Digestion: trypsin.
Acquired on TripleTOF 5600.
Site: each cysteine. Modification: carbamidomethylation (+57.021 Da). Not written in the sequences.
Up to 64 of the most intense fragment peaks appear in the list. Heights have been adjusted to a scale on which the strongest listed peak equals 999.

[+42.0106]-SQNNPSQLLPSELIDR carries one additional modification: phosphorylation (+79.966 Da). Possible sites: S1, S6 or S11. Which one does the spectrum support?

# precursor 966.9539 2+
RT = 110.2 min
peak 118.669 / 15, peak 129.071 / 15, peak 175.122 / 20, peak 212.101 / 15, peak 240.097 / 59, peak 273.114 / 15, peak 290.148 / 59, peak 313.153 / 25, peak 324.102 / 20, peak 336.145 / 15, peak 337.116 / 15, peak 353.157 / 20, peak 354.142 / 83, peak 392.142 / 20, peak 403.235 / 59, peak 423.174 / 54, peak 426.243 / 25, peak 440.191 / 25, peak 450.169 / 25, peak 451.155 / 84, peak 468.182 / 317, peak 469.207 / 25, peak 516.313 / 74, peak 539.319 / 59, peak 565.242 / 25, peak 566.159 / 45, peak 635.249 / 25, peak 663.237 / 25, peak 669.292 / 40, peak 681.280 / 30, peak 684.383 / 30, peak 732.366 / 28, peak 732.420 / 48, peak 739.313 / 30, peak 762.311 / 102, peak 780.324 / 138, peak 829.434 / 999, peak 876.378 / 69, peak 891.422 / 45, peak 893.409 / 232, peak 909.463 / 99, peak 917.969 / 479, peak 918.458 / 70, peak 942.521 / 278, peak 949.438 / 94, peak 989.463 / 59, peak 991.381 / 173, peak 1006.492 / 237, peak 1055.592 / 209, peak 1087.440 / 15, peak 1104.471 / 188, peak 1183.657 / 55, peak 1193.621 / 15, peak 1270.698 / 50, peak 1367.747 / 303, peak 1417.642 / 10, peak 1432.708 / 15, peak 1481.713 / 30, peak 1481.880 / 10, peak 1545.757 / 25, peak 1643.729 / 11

site: S1 | peptide: [+42.0106]-S[+79.9663]QNNPSQLLPSELIDR. Fits S1, not S6: b4 at 566.159, y11 at 1270.698 and y12 at 1367.747. Compatible with y7 at 829.434, y8 at 942.521 and y12 at 1367.747: S1. Not compatible: S11.

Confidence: 0.99
Interpreted peaks: 175.122 [y1]; 212.101 [internal NP]; 240.097 [b2-H3PO4]; 290.148 [y2]; 313.153 [internal PSQ]; 354.142 [b3-H3PO4]; 403.235 [y3]; 468.182 [b4-H3PO4]; 516.313 [y4]; 539.319 [internal PSQLL]; 565.242 [b5-H3PO4]; 566.159 [b4]; 684.383 [y12(2+)]; 780.324 [b7-H3PO4]; 829.434 [y7]; 893.409 [b8-H3PO4]; 917.969 [precursor-H3PO4(2+)]; 942.521 [y8]; 991.381 [b8]; 1006.492 [b9-H3PO4]; 1055.592 [y9]; 1087.440 [b9-NH3]; 1104.471 [b9]; 1183.657 [y10]; 1270.698 [y11]; 1367.747 [y12]; 1432.708 [b13-H3PO4]